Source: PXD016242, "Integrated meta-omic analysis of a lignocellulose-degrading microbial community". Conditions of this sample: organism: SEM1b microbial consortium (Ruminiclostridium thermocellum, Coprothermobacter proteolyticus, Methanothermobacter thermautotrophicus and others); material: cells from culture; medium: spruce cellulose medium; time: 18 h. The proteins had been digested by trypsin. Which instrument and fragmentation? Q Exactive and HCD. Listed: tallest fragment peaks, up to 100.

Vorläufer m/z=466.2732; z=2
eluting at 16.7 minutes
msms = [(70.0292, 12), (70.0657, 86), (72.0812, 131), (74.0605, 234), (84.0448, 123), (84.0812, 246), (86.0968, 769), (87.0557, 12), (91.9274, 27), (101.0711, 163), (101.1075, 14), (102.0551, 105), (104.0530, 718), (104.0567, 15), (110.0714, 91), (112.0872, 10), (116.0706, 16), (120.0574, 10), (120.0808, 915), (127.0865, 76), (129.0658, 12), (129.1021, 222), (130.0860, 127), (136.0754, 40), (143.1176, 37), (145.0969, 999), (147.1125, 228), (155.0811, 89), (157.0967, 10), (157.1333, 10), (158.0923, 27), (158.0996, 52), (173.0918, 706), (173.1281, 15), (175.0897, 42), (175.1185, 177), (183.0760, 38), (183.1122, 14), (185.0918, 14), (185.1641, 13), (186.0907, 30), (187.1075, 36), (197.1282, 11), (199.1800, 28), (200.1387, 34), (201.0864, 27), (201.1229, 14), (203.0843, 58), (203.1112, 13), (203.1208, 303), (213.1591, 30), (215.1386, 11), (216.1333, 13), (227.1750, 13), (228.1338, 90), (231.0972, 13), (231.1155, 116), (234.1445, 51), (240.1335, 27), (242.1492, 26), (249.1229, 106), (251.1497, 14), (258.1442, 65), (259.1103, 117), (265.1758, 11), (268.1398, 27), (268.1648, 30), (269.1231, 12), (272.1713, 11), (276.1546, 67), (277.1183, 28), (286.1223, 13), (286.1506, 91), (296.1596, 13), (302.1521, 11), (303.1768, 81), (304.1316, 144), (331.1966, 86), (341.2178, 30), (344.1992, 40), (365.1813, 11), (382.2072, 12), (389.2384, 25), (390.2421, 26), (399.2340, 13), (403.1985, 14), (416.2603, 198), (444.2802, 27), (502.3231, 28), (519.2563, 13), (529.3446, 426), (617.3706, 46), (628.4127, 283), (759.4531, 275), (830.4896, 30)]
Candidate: TAMVLIQR
Est. probability: 99%
Precursor error: -0.2 ppm
Intensity explained: 64%
Bonds covered: 7 of 7
Organism: Acetivibrio thermocellus
Observed mass: 930.532 Da
Residues whose order the peaks leave open: none
Fragment ions: 72.0812: imm. V | 74.0605: a_1 | 84.0448: imm. Q-NH3 | 86.0968: imm. L/I | 101.0711: imm. Q | 104.0530: imm. M | 112.0872: imm. R-NH3 | 145.0969: a_2 | 155.0811: b_2-H2O | 158.0923: y_1-NH3 | 173.0918: b_2 | 175.0897: internal AM-CO | 175.1185: y_1 | 185.1641: internal VL-CO | 199.1800: internal LI-CO | 203.0843: internal AM | 203.1208: internal MV-CO | 213.1591: internal VL | 227.1750: internal LI | 231.1155: internal MV | 242.1492: internal IQ | 265.1758: y_4²⁺ | 286.1223: b_3-H2O | 286.1506: y_2-NH3 | 302.1521: internal AMV | 303.1768: y_2 | 304.1316: b_3 | 344.1992: internal MVL | 399.2340: y_3-NH3 | 403.1985: b_4 | 416.2603: y_3 | 529.3446: y_4 | 628.4127: y_5 | 759.4531: y_6 | 830.4896: y_7